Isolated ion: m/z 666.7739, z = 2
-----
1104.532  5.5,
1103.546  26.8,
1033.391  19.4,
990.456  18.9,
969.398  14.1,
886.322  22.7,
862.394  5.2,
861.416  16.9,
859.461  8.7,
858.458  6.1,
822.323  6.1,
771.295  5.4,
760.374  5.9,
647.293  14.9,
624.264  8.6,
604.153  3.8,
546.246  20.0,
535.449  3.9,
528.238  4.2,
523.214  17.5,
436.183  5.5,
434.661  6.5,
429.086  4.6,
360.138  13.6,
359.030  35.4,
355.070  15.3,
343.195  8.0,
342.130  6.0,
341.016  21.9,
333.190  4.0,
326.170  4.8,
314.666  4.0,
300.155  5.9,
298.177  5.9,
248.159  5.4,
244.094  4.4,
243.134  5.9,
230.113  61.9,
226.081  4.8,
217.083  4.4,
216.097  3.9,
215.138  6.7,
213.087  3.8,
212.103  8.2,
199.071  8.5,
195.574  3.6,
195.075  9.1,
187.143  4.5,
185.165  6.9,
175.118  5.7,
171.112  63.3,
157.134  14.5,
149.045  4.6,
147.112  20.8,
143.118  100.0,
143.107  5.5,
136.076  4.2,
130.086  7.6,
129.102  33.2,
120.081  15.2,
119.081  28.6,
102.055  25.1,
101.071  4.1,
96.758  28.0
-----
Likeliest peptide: GLEFDM(+15.99)TSC(+57.02)EK
Reliability: 0.99
Modifications: oxidation on M6 and carbamidomethylation on C9 | Monoisotopic mass: 1331.5374 Da | Precursor mass error: -3.1 ppm | Intensity explained: 43% | Bonds covered: 8 of 10 | Source protein: Uncharacterized protein (TRIADDRAFT_60038, B3S747) | Location: 68-78 | Residues the ladder does not order: G1-L2, C9-E10
Matched peaks:
- y1, 147.112
- y3, 436.183
- y4, 523.214
- y5, 624.264
- y6, 771.295
- y7, 886.322
- y8, 1033.391
- b2, 171.112
- b3, 300.155
- y1-H2O, 129.102
- y1-NH3, 130.086
- y7-CH4SO, 822.323
- y7-H2O 2+, 434.661
- y8-CH4SO, 969.398
- a2, 143.118
- imm(E), 102.055
- imm(F), 120.081

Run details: The biological source of the sample is Trichoplax sp. H2. Sample details: material: whole animals. The peptides come from proteins digested with trypsin. Peptides were fragmented with HCD and the spectra were recorded on Q Exactive.